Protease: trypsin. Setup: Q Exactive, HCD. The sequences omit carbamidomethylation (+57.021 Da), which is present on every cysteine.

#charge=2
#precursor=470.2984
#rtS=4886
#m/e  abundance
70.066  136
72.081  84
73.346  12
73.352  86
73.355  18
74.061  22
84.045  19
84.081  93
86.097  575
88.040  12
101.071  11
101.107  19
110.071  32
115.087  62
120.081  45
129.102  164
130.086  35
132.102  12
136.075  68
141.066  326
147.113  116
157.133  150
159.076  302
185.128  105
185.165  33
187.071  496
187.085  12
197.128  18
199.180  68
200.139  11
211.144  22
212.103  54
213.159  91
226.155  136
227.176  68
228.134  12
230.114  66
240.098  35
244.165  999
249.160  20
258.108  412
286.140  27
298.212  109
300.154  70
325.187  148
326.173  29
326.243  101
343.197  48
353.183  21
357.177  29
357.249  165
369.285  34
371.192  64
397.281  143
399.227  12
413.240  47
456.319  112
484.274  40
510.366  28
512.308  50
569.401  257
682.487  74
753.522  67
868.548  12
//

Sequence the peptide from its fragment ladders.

The neutral mass is 938.582 Da for the 2+ precursor at m/z 470.2984.

Reading from the C-terminal end, the y series starts at water plus a proton (19.018):
y1 147.113: +128.095 = K
y2 244.165: +97.052 = P
y3 357.249: +113.084 = L/I
y4 456.319: +99.070 = V
y5 569.401: +113.082 = L/I
y6 682.487: +113.086 = L/I
y7 753.522: +71.035 = A
y8 868.548: +115.026 = D
Subtracting the last y ion from MH+: 71.04 = A

The b-ion series, read from the N-terminus, with a start of 1.007 (one proton):
b? 187.071: +186.064 = a gap that fits W, or A + D, or E + G (order open)
b? 258.108: +71.037 = A
b? 371.192: +113.084 = L/I
b? 484.274: +113.082 = L/I

With a calculated mass of 938.580 Da, ADALLVIPK is the matched peptide. The masses do not tell L from I, so that choice is not read from the ladders.

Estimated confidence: confident, 99%
Explained peaks: 70.066 = imm. P; 72.081 = imm. V; 84.081 = imm. K-NH3; 86.097 = imm. L/I; 88.040 = imm. D; 101.107 = imm. K; 129.102 = y_1-H2O; 130.086 = y_1-NH3; 147.113 = y_1; 157.133 = internal AL-CO; 159.076 = a_2; 185.128 = internal AL; 185.165 = internal LV-CO; 187.071 = b_2; 199.180 = internal LL-CO; 211.144 = internal IP; 213.159 = internal LV; 226.155 = y_2-H2O; 227.176 = internal LL; 230.114 = a_3; 240.098 = b_3-H2O; 244.165 = y_2; 258.108 = b_3; 298.212 = internal ALL; 300.154 = internal DAL; 326.243 = internal LLV; 343.197 = a_4; 353.183 = b_4-H2O; 357.249 = y_3; 371.192 = b_4; 397.281 = internal ALLV; 413.240 = internal DALL; 456.319 = y_4; 484.274 = b_5; 569.401 = y_5; 682.487 = y_6; 753.522 = y_7; 868.548 = y_8